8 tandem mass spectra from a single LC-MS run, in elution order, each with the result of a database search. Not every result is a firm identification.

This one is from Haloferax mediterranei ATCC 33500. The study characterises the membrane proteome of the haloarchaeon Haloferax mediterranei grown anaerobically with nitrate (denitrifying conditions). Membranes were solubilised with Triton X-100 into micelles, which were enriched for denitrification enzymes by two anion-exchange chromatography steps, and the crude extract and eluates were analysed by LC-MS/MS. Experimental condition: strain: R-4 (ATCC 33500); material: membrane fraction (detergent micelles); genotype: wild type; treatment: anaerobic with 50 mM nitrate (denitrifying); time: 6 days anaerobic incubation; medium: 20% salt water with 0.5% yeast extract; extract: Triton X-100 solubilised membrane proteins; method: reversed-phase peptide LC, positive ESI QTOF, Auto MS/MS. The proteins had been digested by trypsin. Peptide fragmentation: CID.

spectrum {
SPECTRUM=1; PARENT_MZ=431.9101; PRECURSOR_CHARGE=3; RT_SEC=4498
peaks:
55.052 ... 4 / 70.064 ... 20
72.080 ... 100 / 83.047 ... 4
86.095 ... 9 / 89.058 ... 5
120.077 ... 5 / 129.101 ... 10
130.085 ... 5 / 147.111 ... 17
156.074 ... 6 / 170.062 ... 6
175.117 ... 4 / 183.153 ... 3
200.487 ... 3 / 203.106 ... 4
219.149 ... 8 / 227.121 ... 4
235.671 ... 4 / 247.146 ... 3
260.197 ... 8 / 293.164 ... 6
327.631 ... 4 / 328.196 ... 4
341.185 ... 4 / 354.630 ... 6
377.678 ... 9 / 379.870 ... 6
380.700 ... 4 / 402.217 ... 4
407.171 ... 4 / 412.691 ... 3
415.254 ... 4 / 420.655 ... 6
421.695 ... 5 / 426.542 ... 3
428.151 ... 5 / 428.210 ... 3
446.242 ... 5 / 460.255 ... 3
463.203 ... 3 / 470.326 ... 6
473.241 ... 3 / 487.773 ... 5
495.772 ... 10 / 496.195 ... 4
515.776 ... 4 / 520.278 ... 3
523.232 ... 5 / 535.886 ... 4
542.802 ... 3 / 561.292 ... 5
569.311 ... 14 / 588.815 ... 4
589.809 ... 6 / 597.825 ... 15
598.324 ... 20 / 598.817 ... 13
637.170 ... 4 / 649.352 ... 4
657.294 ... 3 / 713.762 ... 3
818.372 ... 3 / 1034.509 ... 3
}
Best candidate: VGFVGGVDAPLIK with a sodium ion in place of a proton (+21.982 Da); the site is not settled
Chance of being right: 90%
Close rivals: n/a
Interpreted peaks: [(147.111, "y1"), (260.197, "y2"), (470.326, "y4"), (235.671, "y4++"), (446.242, "y9++"), (495.772, "y10++"), (569.311, "y11++"), (597.825, "y12++"), (460.255, "b5"), (1034.509, "b11"), (130.085, "y1-NH3"), (588.815, "y12-H2O++"), (598.324, "b7-H2O"), (129.101, "a2"), (70.064, "imm P"), (72.080, "imm V"), (86.095, "imm L/I"), (120.077, "imm F")]

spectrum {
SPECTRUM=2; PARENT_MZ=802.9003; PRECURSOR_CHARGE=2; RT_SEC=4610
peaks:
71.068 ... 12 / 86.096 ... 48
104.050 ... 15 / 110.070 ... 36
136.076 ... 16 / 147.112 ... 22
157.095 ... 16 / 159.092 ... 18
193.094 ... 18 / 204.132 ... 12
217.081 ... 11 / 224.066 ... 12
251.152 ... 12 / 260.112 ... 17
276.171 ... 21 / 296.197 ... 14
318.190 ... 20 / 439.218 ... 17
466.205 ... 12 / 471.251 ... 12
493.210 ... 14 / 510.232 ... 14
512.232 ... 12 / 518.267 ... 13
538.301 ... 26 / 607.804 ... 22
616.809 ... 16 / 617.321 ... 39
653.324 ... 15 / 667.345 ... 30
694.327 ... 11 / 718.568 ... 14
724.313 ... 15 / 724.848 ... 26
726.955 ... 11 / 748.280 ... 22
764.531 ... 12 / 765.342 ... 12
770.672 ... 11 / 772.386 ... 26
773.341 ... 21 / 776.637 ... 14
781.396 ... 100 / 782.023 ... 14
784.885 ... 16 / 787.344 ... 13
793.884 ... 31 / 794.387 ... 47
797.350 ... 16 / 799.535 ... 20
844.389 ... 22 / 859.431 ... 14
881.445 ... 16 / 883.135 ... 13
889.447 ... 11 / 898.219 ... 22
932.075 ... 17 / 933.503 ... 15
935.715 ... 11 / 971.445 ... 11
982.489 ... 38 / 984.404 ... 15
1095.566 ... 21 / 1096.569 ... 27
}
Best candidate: (+43.01)-LDTHLTLDDYVTR
Chance of being right: 80%
Close rivals: n/a
Interpreted peaks: [(276.171, "y2"), (538.301, "y4"), (653.324, "y5"), (881.445, "y7"), (982.489, "y8"), (1095.566, "y9"), (616.809, "y10++"), (667.345, "y11++"), (724.848, "y12++"), (157.095, "b1"), (510.232, "b4"), (607.804, "y10-H2O++"), (793.884, "precursor-H2O++"), (794.387, "precursor-NH3++"), (86.096, "imm L/I"), (110.070, "imm H"), (136.076, "imm Y"), (1096.569, "y9 13C")]

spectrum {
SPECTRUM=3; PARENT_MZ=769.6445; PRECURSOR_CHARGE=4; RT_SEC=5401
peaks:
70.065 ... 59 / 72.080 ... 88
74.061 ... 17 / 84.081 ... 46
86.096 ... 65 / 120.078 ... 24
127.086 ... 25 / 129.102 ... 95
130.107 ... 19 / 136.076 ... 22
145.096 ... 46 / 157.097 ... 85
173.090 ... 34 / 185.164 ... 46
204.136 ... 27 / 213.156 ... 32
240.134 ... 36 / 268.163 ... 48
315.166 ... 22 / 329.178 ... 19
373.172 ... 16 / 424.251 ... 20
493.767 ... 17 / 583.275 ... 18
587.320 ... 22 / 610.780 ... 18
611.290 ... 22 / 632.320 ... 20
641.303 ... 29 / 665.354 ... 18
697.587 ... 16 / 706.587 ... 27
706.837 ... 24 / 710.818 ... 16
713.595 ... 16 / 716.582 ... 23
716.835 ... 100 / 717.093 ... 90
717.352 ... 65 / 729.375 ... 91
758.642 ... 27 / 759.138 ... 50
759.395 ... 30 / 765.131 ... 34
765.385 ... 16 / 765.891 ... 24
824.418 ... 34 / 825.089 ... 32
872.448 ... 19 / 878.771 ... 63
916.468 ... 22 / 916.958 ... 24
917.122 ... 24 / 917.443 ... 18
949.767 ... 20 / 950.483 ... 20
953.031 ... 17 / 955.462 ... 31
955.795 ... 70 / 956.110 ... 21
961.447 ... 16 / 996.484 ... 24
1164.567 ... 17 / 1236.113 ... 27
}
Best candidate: GVATLYPETIHIVTLADTGVEKPADLEGK with a calcium ion in place of two protons (+37.947 Da) (unlocalised)
Chance of being right: 40%
Close rivals: n/a
Interpreted peaks: [(74.061, "y1++"), (204.136, "y2"), (632.320, "y6"), (729.375, "y7"), (493.767, "y9++"), (1236.113, "y23++"), (824.418, "y23+++"), (878.771, "y24+++"), (916.468, "y25+++"), (157.097, "b2"), (329.178, "b4"), (610.780, "b11++"), (916.958, "b17++"), (315.166, "y3-H2O"), (706.837, "y14-NH3++"), (424.251, "b5-H2O"), (587.320, "b6-H2O"), (129.102, "a2"), (765.131, "precursor-H2O++++"), (765.385, "precursor-NH3++++"), (145.096, "internal AT-CO"), (173.090, "internal AT"), (373.172, "internal DTGV"), (583.275, "internal PADLEG"), (70.065, "imm P"), (72.080, "imm V"), (84.081, "imm K-NH3"), (86.096, "imm L/I"), (136.076, "imm Y")]

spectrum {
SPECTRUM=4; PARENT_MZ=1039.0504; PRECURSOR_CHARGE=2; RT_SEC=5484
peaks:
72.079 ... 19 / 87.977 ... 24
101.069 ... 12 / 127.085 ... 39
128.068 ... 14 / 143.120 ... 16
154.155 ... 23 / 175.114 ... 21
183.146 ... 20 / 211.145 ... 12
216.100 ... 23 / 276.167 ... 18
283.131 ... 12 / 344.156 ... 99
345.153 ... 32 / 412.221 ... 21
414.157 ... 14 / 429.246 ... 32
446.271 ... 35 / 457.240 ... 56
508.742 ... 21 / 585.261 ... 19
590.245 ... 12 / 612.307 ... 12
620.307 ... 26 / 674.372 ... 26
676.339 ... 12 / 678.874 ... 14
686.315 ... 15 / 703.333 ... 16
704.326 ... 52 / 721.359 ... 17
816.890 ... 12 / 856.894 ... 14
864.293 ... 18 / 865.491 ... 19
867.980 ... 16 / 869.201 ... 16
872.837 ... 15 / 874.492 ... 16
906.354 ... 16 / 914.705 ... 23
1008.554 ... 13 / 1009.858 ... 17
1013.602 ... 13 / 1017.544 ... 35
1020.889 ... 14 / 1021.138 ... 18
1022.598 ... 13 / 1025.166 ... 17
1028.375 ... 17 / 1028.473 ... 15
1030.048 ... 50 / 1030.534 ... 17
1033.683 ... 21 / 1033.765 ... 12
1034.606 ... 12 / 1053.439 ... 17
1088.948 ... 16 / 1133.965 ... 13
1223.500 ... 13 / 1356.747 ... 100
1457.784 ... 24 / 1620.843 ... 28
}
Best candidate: DGK(+43.01)IYTPGLSQSILDGITR
Chance of being right: 20%
Close rivals: (+43.01)-DGKIYTPGLSQSILDGITR (confidence 15%)
Positional isomers that this scan does not fully resolve.
Interpreted peaks for the first candidate: [(276.167, "y2"), (446.271, "y4"), (674.372, "y6"), (874.492, "y8"), (1356.747, "y13"), (678.874, "y13++"), (1457.784, "y14"), (1620.843, "y15"), (344.156, "b3"), (457.240, "b4"), (620.307, "b5"), (721.359, "b6"), (429.246, "y4-NH3"), (703.333, "b6-H2O"), (704.326, "b6-NH3"), (1030.048, "precursor-H2O++"), (1030.534, "precursor-NH3++"), (101.069, "imm Q")]

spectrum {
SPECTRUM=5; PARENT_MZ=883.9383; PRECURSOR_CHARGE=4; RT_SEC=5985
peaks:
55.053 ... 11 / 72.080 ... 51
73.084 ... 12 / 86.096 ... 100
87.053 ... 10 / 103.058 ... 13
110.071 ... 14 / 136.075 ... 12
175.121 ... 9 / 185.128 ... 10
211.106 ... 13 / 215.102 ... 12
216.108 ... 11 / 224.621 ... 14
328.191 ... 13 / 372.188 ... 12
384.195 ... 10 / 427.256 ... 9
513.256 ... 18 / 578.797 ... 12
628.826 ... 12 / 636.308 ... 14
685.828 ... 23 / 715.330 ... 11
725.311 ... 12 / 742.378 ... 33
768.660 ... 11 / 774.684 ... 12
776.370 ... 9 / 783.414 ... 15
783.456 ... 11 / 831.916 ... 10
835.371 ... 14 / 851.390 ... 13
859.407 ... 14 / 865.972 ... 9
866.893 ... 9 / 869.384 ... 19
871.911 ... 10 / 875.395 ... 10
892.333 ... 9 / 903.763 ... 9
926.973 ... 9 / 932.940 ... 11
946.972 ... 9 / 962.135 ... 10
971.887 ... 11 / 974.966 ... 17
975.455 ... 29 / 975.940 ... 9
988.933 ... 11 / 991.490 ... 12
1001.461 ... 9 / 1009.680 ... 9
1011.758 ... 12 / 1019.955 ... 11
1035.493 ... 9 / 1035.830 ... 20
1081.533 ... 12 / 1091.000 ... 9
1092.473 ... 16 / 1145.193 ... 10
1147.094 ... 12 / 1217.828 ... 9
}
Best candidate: VDIVSPHADHAIDLVGDN(+0.98)ISGLTVVYDAMHGSGR at M+1
Chance of being right: 85%
Close rivals: VDIVSPHADHAIDLVGDNISGLTVVYDAMHGSGR at M+2 (confidence 5%)
Either deamidation, or the instrument picked a heavier isotope.
Theoretical neutral mass: 3530.7100 Da
Interpreted peaks for the first candidate: [(175.121, "y1"), (513.256, "y5"), (715.330, "y7"), (1092.473, "y10"), (831.916, "y16++"), (975.455, "y19++"), (1081.533, "y21++"), (1035.830, "y30+++"), (215.102, "b2"), (328.191, "b3"), (427.256, "b4"), (685.828, "b13++"), (742.378, "b14++"), (1035.493, "b20++"), (185.128, "internal AI"), (72.080, "imm V"), (86.096, "imm L/I"), (110.071, "imm H"), (136.075, "imm Y")]

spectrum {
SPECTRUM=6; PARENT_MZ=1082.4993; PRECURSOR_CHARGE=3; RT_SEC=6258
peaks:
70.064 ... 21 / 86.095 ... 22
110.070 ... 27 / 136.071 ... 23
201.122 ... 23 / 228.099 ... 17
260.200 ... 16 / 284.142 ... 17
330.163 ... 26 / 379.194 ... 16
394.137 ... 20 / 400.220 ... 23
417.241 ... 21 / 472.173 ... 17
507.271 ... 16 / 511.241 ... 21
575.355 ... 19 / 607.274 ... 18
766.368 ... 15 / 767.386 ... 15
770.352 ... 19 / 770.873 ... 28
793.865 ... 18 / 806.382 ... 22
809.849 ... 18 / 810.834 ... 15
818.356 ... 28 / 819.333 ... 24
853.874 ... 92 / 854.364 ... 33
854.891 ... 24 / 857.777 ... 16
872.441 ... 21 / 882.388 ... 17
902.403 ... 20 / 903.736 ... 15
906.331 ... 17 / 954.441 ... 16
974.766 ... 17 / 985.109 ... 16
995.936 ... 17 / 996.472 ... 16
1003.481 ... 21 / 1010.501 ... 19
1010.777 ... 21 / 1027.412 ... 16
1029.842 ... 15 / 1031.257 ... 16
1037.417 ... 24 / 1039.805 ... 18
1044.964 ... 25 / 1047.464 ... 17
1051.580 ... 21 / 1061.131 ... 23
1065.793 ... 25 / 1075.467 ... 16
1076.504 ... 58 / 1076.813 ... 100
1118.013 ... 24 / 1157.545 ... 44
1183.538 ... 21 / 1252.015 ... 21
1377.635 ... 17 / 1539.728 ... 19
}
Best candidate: unidentified

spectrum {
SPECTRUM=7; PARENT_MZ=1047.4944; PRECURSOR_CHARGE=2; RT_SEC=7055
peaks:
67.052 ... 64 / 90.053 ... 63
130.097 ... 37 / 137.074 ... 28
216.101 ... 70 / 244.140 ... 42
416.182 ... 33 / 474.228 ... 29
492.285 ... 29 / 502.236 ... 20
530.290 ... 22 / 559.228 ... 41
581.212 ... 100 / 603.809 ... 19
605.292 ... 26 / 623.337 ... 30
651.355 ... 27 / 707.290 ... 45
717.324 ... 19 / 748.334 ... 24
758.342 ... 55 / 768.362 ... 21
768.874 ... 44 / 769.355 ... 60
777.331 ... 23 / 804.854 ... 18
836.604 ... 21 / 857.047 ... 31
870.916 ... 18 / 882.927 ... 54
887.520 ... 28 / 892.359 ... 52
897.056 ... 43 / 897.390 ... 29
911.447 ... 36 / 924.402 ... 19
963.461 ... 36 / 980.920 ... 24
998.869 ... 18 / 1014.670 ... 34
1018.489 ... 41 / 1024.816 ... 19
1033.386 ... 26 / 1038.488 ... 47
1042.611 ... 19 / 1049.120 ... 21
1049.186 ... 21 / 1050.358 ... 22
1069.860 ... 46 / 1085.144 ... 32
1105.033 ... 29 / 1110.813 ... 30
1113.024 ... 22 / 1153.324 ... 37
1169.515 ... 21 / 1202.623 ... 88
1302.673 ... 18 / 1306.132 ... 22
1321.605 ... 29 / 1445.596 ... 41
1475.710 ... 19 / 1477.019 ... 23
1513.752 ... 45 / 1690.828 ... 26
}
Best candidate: SGADLDPVDYFIEGGTLFR plus a sodium ion in place of a proton (+21.982 Da), site not determined
Chance of being right: 35%
Close rivals: n/a
Interpreted peaks: [(1202.623, "y10"), (1513.752, "y13"), (581.212, "b6"), (777.331, "b8"), (892.359, "b9"), (1038.488, "precursor-H2O++")]

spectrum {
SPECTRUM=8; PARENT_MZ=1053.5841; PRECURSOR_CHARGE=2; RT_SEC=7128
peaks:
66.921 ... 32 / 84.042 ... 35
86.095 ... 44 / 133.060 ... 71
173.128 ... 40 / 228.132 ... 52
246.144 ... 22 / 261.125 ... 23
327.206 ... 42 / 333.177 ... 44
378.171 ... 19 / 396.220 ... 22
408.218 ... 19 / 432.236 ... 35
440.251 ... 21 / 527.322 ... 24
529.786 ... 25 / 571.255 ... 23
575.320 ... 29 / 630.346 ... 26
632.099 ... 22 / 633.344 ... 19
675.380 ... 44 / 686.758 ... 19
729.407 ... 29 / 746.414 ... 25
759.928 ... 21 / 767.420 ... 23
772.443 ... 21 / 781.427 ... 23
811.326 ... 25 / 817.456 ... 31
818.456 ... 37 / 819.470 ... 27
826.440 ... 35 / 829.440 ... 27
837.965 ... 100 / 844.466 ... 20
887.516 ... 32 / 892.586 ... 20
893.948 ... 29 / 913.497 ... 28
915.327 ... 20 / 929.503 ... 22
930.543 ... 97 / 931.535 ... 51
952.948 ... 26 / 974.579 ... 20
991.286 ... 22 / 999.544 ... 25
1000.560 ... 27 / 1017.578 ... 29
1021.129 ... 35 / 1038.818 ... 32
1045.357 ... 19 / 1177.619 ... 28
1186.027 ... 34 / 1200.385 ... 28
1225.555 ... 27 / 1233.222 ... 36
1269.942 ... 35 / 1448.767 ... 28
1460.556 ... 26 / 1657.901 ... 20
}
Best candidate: (+43.01)-VSGFKIAAISGPYLNLVSLN
Chance of being right: 45%
Close rivals: VSGFK(+43.01)IAAISGPYLNLVSLN (confidence 25%)
Positional isomers that this scan does not fully resolve.
Interpreted peaks for the first candidate: [(133.060, "y1"), (246.144, "y2"), (333.177, "y3"), (772.443, "y7"), (675.380, "b6"), (746.414, "b7"), (817.456, "b8"), (930.543, "b9"), (1017.578, "b10"), (781.427, "b15++"), (837.965, "b16++"), (887.516, "b17++"), (228.132, "y2-H2O"), (527.322, "y5-H2O"), (729.407, "b7-NH3"), (913.497, "b9-NH3"), (999.544, "b10-H2O"), (1000.560, "b10-NH3"), (1657.901, "b16-NH3"), (829.440, "b16-NH3++"), (86.095, "imm L/I")]